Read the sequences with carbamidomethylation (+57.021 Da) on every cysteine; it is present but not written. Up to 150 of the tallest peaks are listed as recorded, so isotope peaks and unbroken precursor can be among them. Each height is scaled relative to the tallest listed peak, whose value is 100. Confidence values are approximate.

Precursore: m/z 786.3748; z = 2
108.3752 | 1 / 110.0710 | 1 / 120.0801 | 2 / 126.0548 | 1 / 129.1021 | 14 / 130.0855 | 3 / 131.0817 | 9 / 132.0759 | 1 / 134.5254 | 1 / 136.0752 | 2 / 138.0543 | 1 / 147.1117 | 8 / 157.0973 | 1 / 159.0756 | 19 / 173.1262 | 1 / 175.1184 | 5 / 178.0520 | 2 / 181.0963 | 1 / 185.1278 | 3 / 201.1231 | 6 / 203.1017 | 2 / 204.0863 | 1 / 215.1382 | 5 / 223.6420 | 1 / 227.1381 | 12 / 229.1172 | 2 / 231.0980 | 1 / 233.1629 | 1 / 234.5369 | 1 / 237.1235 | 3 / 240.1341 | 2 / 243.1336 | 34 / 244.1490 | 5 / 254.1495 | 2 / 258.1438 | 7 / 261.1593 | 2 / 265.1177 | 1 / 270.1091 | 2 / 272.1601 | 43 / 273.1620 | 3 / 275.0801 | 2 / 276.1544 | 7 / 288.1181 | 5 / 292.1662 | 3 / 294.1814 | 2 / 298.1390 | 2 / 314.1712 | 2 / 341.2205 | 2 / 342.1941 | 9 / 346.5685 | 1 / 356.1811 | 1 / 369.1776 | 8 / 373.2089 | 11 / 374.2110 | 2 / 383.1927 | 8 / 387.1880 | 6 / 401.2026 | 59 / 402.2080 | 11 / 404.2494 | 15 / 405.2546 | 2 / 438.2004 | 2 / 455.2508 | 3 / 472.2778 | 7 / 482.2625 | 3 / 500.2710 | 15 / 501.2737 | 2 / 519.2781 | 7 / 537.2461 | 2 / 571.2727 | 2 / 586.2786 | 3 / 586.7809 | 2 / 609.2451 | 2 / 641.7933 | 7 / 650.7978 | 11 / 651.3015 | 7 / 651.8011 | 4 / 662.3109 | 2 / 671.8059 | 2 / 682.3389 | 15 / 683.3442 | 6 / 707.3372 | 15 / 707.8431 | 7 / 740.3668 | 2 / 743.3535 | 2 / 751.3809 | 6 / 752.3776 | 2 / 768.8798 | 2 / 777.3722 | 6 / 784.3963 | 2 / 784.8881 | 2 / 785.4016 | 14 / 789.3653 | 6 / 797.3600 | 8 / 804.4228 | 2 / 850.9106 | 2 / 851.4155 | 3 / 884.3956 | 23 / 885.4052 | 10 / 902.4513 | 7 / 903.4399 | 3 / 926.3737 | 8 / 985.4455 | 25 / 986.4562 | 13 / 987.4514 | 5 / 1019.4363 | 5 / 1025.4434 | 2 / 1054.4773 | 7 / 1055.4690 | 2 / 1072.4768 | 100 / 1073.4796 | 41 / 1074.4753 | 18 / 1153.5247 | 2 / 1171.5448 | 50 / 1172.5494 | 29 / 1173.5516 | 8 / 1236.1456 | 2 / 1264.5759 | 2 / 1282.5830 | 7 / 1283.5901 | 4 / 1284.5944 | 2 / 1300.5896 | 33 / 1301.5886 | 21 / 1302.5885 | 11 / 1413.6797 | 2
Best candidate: SAIEVSTSDYDKEK (almost certain)
Modified residues: none
Formula: C66H106N16O28
Calculated mass: 1570.7362 Da
Precursor mass error: -0.8 ppm
Backbone bonds with an ion: 12 of 13
Precursor neutral mass: 1570.735 Da
Fragment matches:
y1 +K	147.1117
y2 +E	276.1544
y3 +K	404.2494
y4 +D	519.2781
y5 +Y	682.3389
y6 +D	797.3600
y7 +S	884.3956
y8 +T	985.4455
y9 +S	1072.4768
y10 +V	1171.5448
y10++	586.2786
y11 +E	1300.5896
y11++	650.7978
y12 +I	1413.6797
y12++	707.3372
b2 +SA	159.0756
b3 +I	272.1601
b4 +E	401.2026
b5 +V	500.2710
y1-H2O	129.1021
y1-NH3	130.0855
y2-H2O	258.1438
y10-H2O	1153.5247
y11-H2O	1282.5830
y11-H2O++	641.7933
b3-H2O	254.1495
b4-H2O	383.1927
b5-H2O	482.2625
a2	131.0817
a4	373.2089
a5	472.2778
parent-H2O++	777.3722
internal AI	185.1278
internal EV-CO	201.1231
internal IE-CO	215.1382
internal EV	229.1172
internal IE	243.1336
internal AIE	314.1712
imm. Y	136.0752
b3 isotope	273.1620
a4 isotope	374.2110
b4 isotope	402.2080
y3 isotope	405.2546
b5 isotope	501.2737
y10++ isotope	586.7809
y11++ isotope	651.3015
y11++ 2nd isotope	651.8011
y5 isotope	683.3442
y12++ isotope	707.8431
y7 isotope	885.4052
y8 isotope	986.4562
y8 2nd isotope	987.4514
y9 isotope	1073.4796
y9 2nd isotope	1074.4753
y10 isotope	1172.5494
y10 2nd isotope	1173.5516
y11-H2O isotope	1283.5901
y11-H2O 2nd isotope	1284.5944
y11 isotope	1301.5886
y11 2nd isotope	1302.5885

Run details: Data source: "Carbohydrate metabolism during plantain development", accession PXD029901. Sample: Musa AAB Group. Proteins were subjected to digestion with trypsin. Note that the instrument was Q Exactive.